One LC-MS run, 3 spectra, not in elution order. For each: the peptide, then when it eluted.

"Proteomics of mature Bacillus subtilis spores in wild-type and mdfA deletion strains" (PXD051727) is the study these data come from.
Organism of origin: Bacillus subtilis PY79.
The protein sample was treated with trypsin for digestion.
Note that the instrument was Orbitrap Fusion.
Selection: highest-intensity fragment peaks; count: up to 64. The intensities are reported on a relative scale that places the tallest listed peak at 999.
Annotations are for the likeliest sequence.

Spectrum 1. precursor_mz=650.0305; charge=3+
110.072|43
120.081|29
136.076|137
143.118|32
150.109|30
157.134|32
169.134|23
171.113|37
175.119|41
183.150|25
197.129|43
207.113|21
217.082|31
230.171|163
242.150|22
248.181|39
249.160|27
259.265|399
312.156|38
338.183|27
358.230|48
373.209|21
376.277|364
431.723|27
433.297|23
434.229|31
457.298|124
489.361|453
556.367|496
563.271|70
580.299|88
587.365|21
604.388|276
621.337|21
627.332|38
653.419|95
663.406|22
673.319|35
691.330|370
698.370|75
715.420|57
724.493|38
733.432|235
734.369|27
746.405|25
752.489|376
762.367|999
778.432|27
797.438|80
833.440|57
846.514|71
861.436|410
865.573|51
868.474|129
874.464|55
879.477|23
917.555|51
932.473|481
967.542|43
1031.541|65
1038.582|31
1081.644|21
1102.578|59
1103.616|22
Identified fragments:
y1	376.28
y2	489.36
y3	604.39
y4	733.43
y5	846.51
y6	917.56
b2	434.23
b3	563.27
b4	691.33
b5	762.37
b6	861.44
b7	932.47
b8	1031.54
b9	1102.58
y3-NH3	587.37
y4-H2O	715.42
b4-CH4SO	627.33
b4-H2O	673.32
b5-CH4SO	698.37
b6-CH4SO	797.44
b7-CH4SO	868.47
b8-CH4SO	967.54
b9-CH4SO	1038.58
a5	734.37
a6	833.44
int. AV-CO	143.12
int. AV	171.11
int. AVA	242.15
whole tag	230.17
Proposed peptide: [TMT6plex]-GM[Oxidation]EQAVAVAIEN[Deamidated]LK[TMT6plex] (very high, 99%)
RT: 65.3 min

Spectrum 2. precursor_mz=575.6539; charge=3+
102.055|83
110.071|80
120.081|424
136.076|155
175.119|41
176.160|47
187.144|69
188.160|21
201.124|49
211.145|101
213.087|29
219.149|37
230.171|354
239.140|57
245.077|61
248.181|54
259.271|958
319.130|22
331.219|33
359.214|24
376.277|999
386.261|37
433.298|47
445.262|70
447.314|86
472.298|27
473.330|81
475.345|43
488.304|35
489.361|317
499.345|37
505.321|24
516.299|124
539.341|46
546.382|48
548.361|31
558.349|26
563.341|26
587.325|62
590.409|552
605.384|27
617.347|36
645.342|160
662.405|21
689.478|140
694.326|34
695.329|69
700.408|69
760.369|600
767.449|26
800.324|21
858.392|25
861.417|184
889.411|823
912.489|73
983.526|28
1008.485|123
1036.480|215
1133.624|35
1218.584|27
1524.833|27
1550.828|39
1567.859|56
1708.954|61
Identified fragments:
y1	376.28
y2	489.36
y3	590.41
y4	689.48
b1	331.22
b2	445.26
b3	516.30
b4	645.34
b5	760.37
b6	889.41
b7	1036.48
b9-H2O	1218.58
a3	488.30
a4	617.35
a6	861.42
a7	1008.49
int. VT	201.12
int. EN[Deamidated]	245.08
Imm-E	102.06
Imm-F	120.08
whole tag	230.17
Proposed peptide: [TMT6plex]-TNAEN[Deamidated]EFVTIK[TMT6plex] (very high, 99%)
RT: 60.2 min

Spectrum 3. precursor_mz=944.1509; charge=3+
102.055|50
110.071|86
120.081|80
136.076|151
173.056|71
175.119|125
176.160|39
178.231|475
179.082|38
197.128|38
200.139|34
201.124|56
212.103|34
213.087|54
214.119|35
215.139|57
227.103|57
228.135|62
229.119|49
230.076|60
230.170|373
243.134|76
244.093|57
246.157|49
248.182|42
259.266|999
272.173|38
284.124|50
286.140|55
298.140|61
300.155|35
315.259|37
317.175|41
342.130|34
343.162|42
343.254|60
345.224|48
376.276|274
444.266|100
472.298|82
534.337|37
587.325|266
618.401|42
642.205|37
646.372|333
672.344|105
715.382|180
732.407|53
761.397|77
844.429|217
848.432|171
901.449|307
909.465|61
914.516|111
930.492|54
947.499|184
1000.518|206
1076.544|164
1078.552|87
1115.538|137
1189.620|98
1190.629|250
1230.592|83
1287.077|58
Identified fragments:
y1	175.12
y2	246.16
y3	345.22
y6	646.37
y7	761.40
y8	848.43
y9	947.50
y10	1076.54
y11	1189.62
b1	343.25
b2	472.30
b3	587.33
b4	715.38
b5	844.43
b6	901.45
b7	1000.52
b8	1115.54
a1	315.26
int. EGV	286.14
int. IDA	300.16
int. DNI	343.16
Imm-E	102.06
whole tag	230.17
Proposed peptide: [TMT6plex]-IEN[Deamidated]QEGVDNIDAILEVSDGLMVAR (very high, 98%)
RT: 110.5 min